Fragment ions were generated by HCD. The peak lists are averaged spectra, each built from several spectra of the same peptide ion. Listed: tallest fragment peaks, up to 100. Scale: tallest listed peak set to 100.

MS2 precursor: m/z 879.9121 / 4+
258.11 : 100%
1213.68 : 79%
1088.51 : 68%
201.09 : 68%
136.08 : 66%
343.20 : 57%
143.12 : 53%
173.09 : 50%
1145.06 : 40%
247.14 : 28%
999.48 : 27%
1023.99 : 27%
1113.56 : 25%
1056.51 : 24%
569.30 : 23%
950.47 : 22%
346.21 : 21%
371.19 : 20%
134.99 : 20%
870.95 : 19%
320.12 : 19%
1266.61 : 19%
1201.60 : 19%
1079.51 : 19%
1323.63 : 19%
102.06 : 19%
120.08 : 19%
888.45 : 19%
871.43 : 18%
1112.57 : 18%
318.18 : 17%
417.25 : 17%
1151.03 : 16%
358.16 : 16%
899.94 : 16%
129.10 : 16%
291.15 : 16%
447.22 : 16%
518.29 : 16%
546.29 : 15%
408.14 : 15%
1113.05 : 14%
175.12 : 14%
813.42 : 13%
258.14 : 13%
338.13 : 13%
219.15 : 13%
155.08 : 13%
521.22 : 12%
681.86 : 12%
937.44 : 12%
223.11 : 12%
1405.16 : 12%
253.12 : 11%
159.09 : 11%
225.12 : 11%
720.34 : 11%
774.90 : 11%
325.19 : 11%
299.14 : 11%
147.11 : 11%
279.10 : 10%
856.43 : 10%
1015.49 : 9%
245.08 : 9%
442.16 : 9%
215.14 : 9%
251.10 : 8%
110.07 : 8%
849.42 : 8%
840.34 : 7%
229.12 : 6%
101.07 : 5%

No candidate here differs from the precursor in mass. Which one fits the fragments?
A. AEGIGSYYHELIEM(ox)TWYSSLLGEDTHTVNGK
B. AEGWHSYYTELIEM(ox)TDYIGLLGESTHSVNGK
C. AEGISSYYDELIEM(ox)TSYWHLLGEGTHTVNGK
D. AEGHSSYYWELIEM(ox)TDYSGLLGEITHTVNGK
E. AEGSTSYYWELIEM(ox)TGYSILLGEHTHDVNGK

Result: C, AEGISSYYDELIEM(ox)TSYWHLLGEGTHTVNGK.

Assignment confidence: 0.99
Interpreted peaks: 102.06: immonium E; 110.07: immonium H; 129.10: y(1)-H2O; 136.08: immonium Y; 147.11: y(1); 159.09: immonium W; 173.09: a(2); 201.09: b(2); 223.11: int. SY-CO; 245.08: int. DE; 251.10: int. SY; 258.11: b(3); 258.14: int. GIS; 279.10: int. YD; 318.18: y(3); 320.12: int. SSY-H2O; 338.13: int. SSY; 343.20: a(4); 358.16: int. DEL; 371.19: b(4); 408.14: int. YDE; 417.25: y(4); 442.16: int. YYD; 518.29: y(5); 521.22: int. YDEL; 681.86: y(13)^2+; 774.90: y(14)^2+; 813.42: y(8); 856.43: y(15)^2+; 899.94: y(16)^2+; 950.47: y(17)^2+; 999.48: y(10); 1015.49: y(18)-NH3^2+; 1023.99: y(18)^2+; 1056.51: y(19)-CH4SO^2+; 1079.51: y(19)-H2O^2+; 1088.51: y(19)^2+; 1112.57: y(11); 1113.05: y(20)-CH4SO^2+; 1113.56: y(20)-CH4SO^2+ M+1; 1145.06: y(20)^2+; 1201.60: y(21)^2+; 1323.63: y(23)^2+; 1405.16: y(24)^2+